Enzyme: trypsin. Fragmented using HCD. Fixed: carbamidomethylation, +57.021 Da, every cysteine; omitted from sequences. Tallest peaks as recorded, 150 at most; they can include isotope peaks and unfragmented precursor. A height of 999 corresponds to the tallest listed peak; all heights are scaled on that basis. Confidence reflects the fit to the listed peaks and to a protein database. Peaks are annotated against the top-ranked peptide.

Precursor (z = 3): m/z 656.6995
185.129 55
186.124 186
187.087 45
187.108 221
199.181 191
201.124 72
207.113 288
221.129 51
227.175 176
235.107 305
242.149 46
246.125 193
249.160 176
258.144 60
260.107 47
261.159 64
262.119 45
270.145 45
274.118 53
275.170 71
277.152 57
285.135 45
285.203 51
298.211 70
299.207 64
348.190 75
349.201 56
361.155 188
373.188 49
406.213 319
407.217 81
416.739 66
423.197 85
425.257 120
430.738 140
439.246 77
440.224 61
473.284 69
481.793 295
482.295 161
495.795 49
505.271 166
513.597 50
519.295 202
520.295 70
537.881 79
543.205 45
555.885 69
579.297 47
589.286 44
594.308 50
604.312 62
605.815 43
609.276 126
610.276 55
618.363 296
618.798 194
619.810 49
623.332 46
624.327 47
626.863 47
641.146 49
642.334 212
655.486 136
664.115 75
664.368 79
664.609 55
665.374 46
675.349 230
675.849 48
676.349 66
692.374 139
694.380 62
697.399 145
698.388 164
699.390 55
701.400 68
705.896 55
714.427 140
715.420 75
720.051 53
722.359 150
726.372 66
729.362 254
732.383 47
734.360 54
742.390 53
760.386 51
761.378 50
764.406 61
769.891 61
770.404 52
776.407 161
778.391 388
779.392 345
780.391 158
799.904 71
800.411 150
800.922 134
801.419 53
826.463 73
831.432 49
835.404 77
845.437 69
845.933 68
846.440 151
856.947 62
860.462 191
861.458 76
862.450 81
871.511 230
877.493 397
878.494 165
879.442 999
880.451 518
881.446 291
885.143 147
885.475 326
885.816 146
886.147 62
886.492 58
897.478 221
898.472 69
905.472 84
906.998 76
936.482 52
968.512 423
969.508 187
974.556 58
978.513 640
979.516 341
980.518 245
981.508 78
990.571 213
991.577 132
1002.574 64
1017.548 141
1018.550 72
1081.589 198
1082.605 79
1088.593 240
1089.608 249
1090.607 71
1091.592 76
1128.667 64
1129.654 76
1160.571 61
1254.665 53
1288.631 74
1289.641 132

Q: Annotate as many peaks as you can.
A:
m/z 275.170: y2
m/z 406.213: y3
m/z 519.295: y4
m/z 618.363: y5
m/z 778.391: y6
m/z 879.442: y7
m/z 440.224: y7++
m/z 978.513: y8
m/z 1091.592: y9
m/z 1254.665: y10
m/z 714.427: b6
m/z 877.493: b7
m/z 439.246: b7++
m/z 990.571: b8
m/z 495.795: b8++
m/z 258.144: y2-NH3
m/z 761.378: y6-NH3
m/z 697.399: b6-NH3
m/z 349.201: b6-NH3++
m/z 860.462: b7-NH3
m/z 430.738: b7-NH3++
m/z 186.124: a2
m/z 361.155: int(VTC)
m/z 373.188: int(CVI)
m/z 407.217: y3 isotope
m/z 520.295: y4 isotope
m/z 779.392: y6 isotope
m/z 780.391: y6 2nd isotope
m/z 861.458: b7-NH3 isotope
m/z 878.494: b7 isotope
m/z 880.451: y7 isotope
m/z 881.446: y7 2nd isotope
m/z 979.516: y8 isotope
m/z 980.518: y8 2nd isotope
m/z 991.577: b8 isotope

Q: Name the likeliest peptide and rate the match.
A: {"[Carbamyl]-LGKPFKYIVTCVIMQK": 0.95}

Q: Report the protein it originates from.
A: Dynein light chain Tctex-type 1 (DYNLT1, P63172), residues 57 to 72.

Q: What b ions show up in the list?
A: b6, b7 and b8.

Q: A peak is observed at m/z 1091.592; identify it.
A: m/z 1091.592 corresponds to y9, i.e. the last 9 residues (IVTCVIMQK), charge 1+.